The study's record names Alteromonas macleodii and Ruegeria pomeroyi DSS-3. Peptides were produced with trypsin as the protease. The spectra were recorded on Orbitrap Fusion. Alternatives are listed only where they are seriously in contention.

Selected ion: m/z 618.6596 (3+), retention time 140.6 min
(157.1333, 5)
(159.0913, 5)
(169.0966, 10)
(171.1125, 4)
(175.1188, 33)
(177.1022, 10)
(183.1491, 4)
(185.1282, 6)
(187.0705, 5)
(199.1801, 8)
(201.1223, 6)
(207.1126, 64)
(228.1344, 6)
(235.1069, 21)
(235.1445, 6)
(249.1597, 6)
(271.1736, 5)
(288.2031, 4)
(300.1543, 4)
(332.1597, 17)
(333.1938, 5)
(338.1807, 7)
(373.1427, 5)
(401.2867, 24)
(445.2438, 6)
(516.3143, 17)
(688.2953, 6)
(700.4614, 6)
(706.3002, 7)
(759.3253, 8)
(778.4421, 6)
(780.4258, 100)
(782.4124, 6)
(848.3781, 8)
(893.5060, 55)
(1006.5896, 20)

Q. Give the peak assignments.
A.
  175.1188 y1 +R
  288.2031 y2 +L
  401.2867 y3 +I
  516.3143 y4 +D
  780.4258 y6 +YT
  893.5060 y7 +I
  1006.5896 y8 +I
  235.1069 b2 +SF
  706.3002 b7
  848.3781 b9 +AA
  271.1736 y2-NH3
  688.2953 b7-H2O
  759.3253 b8-H2O
  207.1126 a2
  157.1333 internal AI-CO
  171.1125 internal VA
  185.1282 internal AI
  187.0705 internal DA
  228.1344 internal AGV

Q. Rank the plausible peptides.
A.
- SFEDAGVAAIIYTDILR (confidence 99%)

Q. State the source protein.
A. 1-(5-phosphoribosyl)-5-[(5-phosphoribosylamino)methylideneamino] imidazole-4-carboxamide isomerase 1 (hisA1, Q5LU97, Ruegeria pomeroyi), residues 154 to 170.

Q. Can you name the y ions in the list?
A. y1, y2, y3, y4, y6, y7 and y8.

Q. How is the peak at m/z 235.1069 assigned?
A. At m/z 235.1069 the ion is b2, which denotes the first 2 residues (SF), charge 1+.